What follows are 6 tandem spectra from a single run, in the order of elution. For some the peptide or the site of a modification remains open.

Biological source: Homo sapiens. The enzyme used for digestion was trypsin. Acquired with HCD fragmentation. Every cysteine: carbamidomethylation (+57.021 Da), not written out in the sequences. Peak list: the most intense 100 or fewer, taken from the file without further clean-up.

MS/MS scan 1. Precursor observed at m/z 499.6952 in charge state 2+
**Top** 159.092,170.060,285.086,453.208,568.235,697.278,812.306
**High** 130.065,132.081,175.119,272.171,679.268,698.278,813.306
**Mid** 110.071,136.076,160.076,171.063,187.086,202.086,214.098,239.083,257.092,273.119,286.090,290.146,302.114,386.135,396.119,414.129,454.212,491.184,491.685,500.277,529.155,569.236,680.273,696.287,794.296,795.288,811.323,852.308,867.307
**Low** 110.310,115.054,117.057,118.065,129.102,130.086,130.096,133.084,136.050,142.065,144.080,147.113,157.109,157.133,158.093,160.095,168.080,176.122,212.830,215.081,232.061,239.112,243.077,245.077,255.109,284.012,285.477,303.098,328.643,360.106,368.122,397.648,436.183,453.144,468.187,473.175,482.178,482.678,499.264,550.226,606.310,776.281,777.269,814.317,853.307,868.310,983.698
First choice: WDQ(+0.98)DYDR
Estimated probability: 0.99
Runners-up: none
Formula: C43H55N11O17 | Precursor error: -1.9 ppm | Protein match: Twinfilin-2 (TWF2, Q6IBS0) | Location: 49-55 | Observed mass: 997.376 Da
Peak assignments: imm(Y) = 136.076, y1-18 = 157.109, y1-17 = 158.093, imm(W) = 159.092, imm(W) isotope = 160.095, y1 = 175.119, y1 isotope = 176.122, internal DQ(+0.98) = 245.077, y2-17 = 273.119, y2 = 290.146, b2 = 302.114, internal DQ(+0.98)D = 360.106, y6-18^2 = 397.648, b3-17 = 414.129, y3-17 = 436.183, y3 = 453.208, y3 isotope = 454.212, precursor-17^2 = 491.184, precursor-17^2 isotope = 491.685, b4-17 = 529.155, y4-18 = 550.226, y4 = 568.235, y4 isotope = 569.236, y5-18 = 679.268, y5-18 isotope = 680.273, y5 = 697.278, y5 isotope = 698.278, y6-18 = 794.296, y6 = 812.306, y6 isotope = 813.306

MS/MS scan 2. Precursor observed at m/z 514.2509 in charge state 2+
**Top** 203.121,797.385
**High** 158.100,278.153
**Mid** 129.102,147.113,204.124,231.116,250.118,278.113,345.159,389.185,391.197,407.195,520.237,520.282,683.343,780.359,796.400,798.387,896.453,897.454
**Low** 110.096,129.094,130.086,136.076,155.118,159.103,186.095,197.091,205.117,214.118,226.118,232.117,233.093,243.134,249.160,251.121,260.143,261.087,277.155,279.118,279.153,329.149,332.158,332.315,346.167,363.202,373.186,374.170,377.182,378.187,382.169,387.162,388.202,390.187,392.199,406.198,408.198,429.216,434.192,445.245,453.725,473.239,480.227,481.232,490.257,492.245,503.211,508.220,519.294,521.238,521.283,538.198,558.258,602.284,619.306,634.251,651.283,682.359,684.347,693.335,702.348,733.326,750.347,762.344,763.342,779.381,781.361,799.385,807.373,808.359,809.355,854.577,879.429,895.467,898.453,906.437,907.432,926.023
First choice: MVNYIQ(+0.98)MK
Estimated probability: 0.99
Runners-up: none
Formula: C45H74N10O13S2 | Precursor error: -0.6 ppm | Protein match: Twinfilin-2 (TWF2, Q6IBS0) | Location: 197-204 | Observed mass: 1026.487 Da
Peak assignments: y1-18 = 129.102, y1-17 = 130.086, imm(Y) = 136.076, y1 = 147.113, a2 = 203.121, a2 isotope = 204.124, internal VN = 214.118, b2 = 231.116, b2 isotope = 232.117, internal IQ(+0.98) = 243.134, internal YI-28 = 249.160, internal NY-28 = 250.118, internal NY-28 isotope = 251.121, y2-18 = 260.143, internal YI = 277.155, internal NY = 278.113, y2 = 278.153, internal NY isotope = 279.118, b3 = 345.159, internal VNY = 377.182, internal VNY isotope = 378.187, y3-18 = 389.185, y3-18 isotope = 390.187, internal NYI = 391.197, internal NYI isotope = 392.199, internal YIQ(+0.98) = 406.198, y3 = 407.195, y3 isotope = 408.198, a4 = 480.227, a4 isotope = 481.232, b4 = 508.220, internal NYIQ(+0.98) = 520.237, y4 = 520.282, internal NYIQ(+0.98) isotope = 521.238, y4 isotope = 521.283, y5 = 683.343, y5 isotope = 684.347, b6-17 = 733.326, b6 = 750.347, y6-17 = 780.359, y6-17 isotope = 781.361, y6 = 797.385, y6 isotope = 798.387, y6 2nd isotope = 799.385, y7-17 = 879.429, y7 = 896.453, y7 isotope = 897.454, y7 2nd isotope = 898.453

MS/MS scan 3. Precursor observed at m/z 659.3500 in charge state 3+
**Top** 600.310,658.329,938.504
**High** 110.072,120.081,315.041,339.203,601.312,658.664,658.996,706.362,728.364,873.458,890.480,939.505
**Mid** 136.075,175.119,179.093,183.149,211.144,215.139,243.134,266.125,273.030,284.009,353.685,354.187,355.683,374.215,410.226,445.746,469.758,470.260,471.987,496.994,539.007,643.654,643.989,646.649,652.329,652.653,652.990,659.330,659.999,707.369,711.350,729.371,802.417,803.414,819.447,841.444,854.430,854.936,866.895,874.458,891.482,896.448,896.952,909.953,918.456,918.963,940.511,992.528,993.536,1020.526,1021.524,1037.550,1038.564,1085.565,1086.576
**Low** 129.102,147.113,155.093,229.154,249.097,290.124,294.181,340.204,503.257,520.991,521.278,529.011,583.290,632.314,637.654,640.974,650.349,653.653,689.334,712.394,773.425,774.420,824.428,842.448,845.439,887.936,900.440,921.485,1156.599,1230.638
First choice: (+42.01)-HQTLQGLAFPLQPEAQR
Estimated probability: 0.99
Runners-up: none
Formula: C88H138N26O26 | Precursor error: +0.3 ppm | Protein match: Twinfilin-2 (TWF2, Q6IBS0) | Location: 172-188 | Observed mass: 1975.028 Da
Peak assignments: imm(H) = 110.072, imm(F) = 120.081, y1 = 175.119, internal PL-28 = 183.149, internal PL = 211.144, internal TL = 215.139, b2-18 = 290.124, internal PLQ = 339.203, internal PLQ isotope = 340.204, y6-18^2 = 355.683, y3 = 374.215, y8^2 = 469.758, y8^2 isotope = 470.260, y4 = 503.257, y5-17 = 583.290, y5 = 600.310, y5 isotope = 601.312, b5-18 = 632.314, b6-18 = 689.334, y6-17 = 711.350, y6 = 728.364, y6 isotope = 729.371, b7-18 = 802.417, b7-18 isotope = 803.414, y7-17 = 824.428, y7 = 841.444, y7 isotope = 842.448, b8-18 = 873.458, b8-18 isotope = 874.458, y16-17^2 = 890.480, y8-17 = 921.485, y8 = 938.504, y8 isotope = 939.505, y8 2nd isotope = 940.511, b9-18 = 1020.526, b9-18 isotope = 1021.524, y9 = 1085.565, y9 isotope = 1086.576, y10 = 1156.599

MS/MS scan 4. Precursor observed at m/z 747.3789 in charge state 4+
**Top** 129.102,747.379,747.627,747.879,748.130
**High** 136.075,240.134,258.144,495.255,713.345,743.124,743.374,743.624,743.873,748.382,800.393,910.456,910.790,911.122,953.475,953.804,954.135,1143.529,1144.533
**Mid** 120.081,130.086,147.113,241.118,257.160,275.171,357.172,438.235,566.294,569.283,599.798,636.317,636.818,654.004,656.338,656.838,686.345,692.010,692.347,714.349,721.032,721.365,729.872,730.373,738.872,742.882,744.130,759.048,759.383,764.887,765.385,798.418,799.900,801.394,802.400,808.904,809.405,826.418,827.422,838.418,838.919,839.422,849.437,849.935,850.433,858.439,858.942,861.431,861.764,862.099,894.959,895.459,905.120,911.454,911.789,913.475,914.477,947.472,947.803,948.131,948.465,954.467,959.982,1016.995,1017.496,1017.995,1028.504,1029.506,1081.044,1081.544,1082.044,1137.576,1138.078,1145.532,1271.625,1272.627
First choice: KEFGGGHIKDELFGTVKDDLSFAGYQK
Estimated probability: 0.99
Runners-up: none
Formula: C136H204N34O42 | Precursor error: -0.2 ppm | Protein match: Twinfilin-2 (TWF2, Q6IBS0) | Location: 110-136 | Observed mass: 2985.486 Da
Peak assignments: imm(F) = 120.081, y1-18 = 129.102, y1-17 = 130.086, imm(Y) = 136.075, y1 = 147.113, b2-18 = 240.134, b2-17 = 241.118, y2-18 = 257.160, b2 = 258.144, y2 = 275.171, b7^2 = 357.172, y3 = 438.235, y4 = 495.255, y5 = 566.294, b11^2 = 599.798, y11^2 = 636.317, y11^2 isotope = 636.818, b12^2 = 656.338, b12^2 isotope = 656.838, b19^3 = 692.010, b19^3 isotope = 692.347, y19^3 = 721.032, b13-17^2 = 721.365, b13^2 = 729.872, b13^2 isotope = 730.373, precursor-18^4 = 742.882, precursor-17^4 = 743.124, precursor-17^4 isotope = 743.374, precursor-17^4 2nd isotope = 743.624, precursor-17^4 3rd isotope = 743.873, precursor^4 = 747.379, precursor^4 isotope = 747.627, precursor^4 2nd isotope = 747.879, precursor^4 3rd isotope = 748.130, y14^2 = 764.887, y14^2 isotope = 765.385, b15-18^2 = 799.900, y7 = 800.393, y7 isotope = 801.394, y7 2nd isotope = 802.400, b15^2 = 808.904, b15^2 isotope = 809.405, b8 = 826.418, b8 isotope = 827.422, y15^2 = 838.418, y15^2 isotope = 838.919, y15^2 2nd isotope = 839.422, b16-18^2 = 849.437, b16-17^2 = 849.935, b16-17^2 isotope = 850.433, b16^2 = 858.439, b16^2 isotope = 858.942, y24^3 = 861.431, y24^3 isotope = 861.764, y24^3 2nd isotope = 862.099, y16^2 = 894.959, y16^2 isotope = 895.459, y25^3 = 910.456, y25^3 isotope = 910.790, y25^3 2nd isotope = 911.122, y25^3 3rd isotope = 911.454, y8 = 913.475, y8 isotope = 914.477, b26^3 = 947.472, b26^3 isotope = 947.803, b26^3 2nd isotope = 948.131, b26^3 3rd isotope = 948.465, y26^3 = 953.475, y26^3 isotope = 953.804, y26^3 2nd isotope = 954.135, y26^3 3rd isotope = 954.467, y18^2 = 1016.995, y18^2 isotope = 1017.496, y18^2 2nd isotope = 1017.995, y9 = 1028.504, y9 isotope = 1029.506, y19^2 = 1081.044, y19^2 isotope = 1081.544, y19^2 2nd isotope = 1082.044, b21^2 = 1137.576, b21^2 isotope = 1138.078, y10 = 1143.529, y10 isotope = 1144.533, y10 2nd isotope = 1145.532, y11 = 1271.625, y11 isotope = 1272.627

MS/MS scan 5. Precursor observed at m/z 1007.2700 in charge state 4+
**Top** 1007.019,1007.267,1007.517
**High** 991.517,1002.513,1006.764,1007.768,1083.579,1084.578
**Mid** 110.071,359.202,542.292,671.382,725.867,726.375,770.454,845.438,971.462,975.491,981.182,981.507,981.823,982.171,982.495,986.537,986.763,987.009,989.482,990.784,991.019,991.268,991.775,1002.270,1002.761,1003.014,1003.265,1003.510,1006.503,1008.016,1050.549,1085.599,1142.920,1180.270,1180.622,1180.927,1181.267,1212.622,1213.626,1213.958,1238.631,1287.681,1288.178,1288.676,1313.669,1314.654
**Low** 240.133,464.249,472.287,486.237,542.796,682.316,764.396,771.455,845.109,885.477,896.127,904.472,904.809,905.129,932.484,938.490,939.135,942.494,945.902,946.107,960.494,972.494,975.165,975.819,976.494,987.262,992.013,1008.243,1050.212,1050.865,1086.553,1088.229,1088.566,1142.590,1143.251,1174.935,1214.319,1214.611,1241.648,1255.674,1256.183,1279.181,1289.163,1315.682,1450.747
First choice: QKMVN(+0.98)YIQMKLDLERETIELVHTEPTDVAQLPSR
Estimated probability: 0.55
Runners-up: QKMVNYIQ(+0.98)MKLDLERETIELVHTEPTDVAQLPSR 0.30
The fragments leave the site open.
Protein match: Twinfilin-2 (TWF2, Q6IBS0) | Location: 195-228 | Observed mass: 4025.051 Da
Peak assignments under the best match: imm(H) = 110.071, b2-17 = 240.133, y3 = 359.202, y4 = 472.287, y10^2 = 542.292, y10^2 isotope = 542.796, y6 = 671.382, y13^2 = 725.867, y13^2 isotope = 726.375, y20^3 = 764.396, y7 = 770.454, y7 isotope = 771.455, y22^3 = 845.109, y8 = 885.477, b22^3 = 905.129, b24^3 = 981.823, y9 = 986.537, b8-17 = 989.482, precursor-18^4 = 1002.761, precursor-18^4 isotope = 1003.014, precursor-18^4 2nd isotope = 1003.265, precursor-18^4 3rd isotope = 1003.510, precursor^4 = 1007.267, precursor^4 isotope = 1007.517, precursor^4 2nd isotope = 1007.768, precursor^4 3rd isotope = 1008.016, y27^3 = 1050.212, y27^3 isotope = 1050.549, y10 = 1083.579, y10 isotope = 1084.578, y11 = 1212.622, y11 isotope = 1213.626, y12 = 1313.669, y23-18^2 = 1315.682

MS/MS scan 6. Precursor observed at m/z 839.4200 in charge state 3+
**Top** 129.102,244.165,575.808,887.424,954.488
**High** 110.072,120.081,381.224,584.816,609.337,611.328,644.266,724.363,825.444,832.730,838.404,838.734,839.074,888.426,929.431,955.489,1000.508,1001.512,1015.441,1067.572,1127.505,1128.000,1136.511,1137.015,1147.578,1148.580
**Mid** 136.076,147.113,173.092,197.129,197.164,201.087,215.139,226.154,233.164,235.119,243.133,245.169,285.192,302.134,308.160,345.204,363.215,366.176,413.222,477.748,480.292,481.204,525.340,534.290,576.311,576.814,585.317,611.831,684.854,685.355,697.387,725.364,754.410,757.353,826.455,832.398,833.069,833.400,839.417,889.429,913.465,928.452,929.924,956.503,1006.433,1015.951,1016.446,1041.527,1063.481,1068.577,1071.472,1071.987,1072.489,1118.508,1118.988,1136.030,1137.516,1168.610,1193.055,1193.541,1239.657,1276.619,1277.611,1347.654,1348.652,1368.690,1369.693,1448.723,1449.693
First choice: (+42.01)-KIEIGDGAELTAEFLYDEVHPK
Estimated probability: 0.98
Runners-up: none
Formula: C114H174N26O38 | Precursor error: -4.0 ppm | Protein match: Twinfilin-2 (TWF2, Q6IBS0) | Location: 294-315 | Observed mass: 2515.238 Da
Peak assignments: imm(H) = 110.072, imm(F) = 120.081, y1-18 = 129.102, imm(Y) = 136.076, y1 = 147.113, y2-18 = 226.154, y2 = 244.165, y2 isotope = 245.169, internal TAE = 302.134, y3-18 = 363.215, internal EVH = 366.176, y3 = 381.224, y4 = 480.292, internal DEVH = 481.204, y5 = 609.337, y6 = 724.363, y6 isotope = 725.364, precursor^3 = 839.417, y7 = 887.424, y7 isotope = 888.426, y7 2nd isotope = 889.429, y8 = 1000.508, y8 isotope = 1001.512, y9 = 1147.578, y9 isotope = 1148.580, y10 = 1276.619, y10 isotope = 1277.611, y11 = 1347.654, y11 isotope = 1348.652